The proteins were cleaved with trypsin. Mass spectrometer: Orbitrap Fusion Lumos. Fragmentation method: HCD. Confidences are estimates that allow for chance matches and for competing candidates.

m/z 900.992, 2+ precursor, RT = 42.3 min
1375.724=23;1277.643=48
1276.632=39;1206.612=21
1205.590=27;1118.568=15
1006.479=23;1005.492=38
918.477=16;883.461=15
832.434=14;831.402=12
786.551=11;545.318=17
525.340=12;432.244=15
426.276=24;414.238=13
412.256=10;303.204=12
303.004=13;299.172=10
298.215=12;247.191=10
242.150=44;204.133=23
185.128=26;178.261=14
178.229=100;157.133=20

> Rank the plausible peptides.
AIIQVASLSSGNDIEVGK 0.99

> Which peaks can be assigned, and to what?
1277.643 (y13 isotope), 242.150 (internal-IQ), 1276.632 (y13), 1005.492 (y10), 1205.590 (y12), 185.128 (b2), 426.276 (b4), 1375.724 (y14), 204.133 (y2), 157.133 (a2), 1118.568 (y11), 432.244 (y4), 414.238 (y4-H2O), 303.204 (y3), 298.215 (b3), 525.340 (b5), 412.256 (internal-IQVA), 299.172 (internal-QVA)

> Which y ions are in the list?
y2, y3, y4, y10, y11, y12, y13 and y14.

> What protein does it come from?
Chaperonin GroEL, chloroplastic (groEL, Q1XDD8, Pyropia yezoensis), residues 142 to 159 (not unique: other genes encoding it, 1).

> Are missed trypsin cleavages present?
No missed sites.

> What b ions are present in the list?
b2, b3, b4 and b5.